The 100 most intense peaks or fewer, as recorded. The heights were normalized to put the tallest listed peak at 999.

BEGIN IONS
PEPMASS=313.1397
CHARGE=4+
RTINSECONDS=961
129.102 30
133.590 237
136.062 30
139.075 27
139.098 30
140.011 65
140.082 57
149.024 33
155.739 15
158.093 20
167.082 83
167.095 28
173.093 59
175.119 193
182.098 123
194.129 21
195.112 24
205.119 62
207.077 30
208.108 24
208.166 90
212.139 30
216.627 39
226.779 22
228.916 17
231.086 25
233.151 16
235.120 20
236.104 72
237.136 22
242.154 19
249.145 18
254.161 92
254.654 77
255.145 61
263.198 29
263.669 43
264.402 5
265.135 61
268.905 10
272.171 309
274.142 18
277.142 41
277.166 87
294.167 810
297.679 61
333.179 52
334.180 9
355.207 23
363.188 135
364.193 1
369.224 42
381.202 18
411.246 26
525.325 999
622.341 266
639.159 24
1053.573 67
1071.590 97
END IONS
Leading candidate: RHS[+79.9663]PS[+79.9663]PRPR
Confidence: secure
Elemental formula: C45H78N20O18P2
Share of listed intensity explained: 59%
Cleavages seen: 5 of 8
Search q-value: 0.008
Interpreted peaks: [(175.119, "y1"), (272.171, "y2"), (525.325, "y4"), (294.167, "b2"), (231.086, "b3²⁺"), (158.093, "y1-NH3"), (254.161, "y2-H2O"), (255.145, "y2-NH3"), (411.246, "y3-NH3"), (254.654, "y4-NH3²⁺"), (297.679, "y5-H3PO4²⁺"), (277.142, "b2-NH3"), (139.075, "b2-NH3²⁺"), (363.188, "b3-H3PO4"), (182.098, "b3-H3PO4²⁺"), (364.193, "b3-H3PO4+i")]

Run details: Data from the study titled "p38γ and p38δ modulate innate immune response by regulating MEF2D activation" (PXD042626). Sample organism: Mus musculus. The peptides result from digestion with trypsin. Mass spectrometer: Q Exactive HF.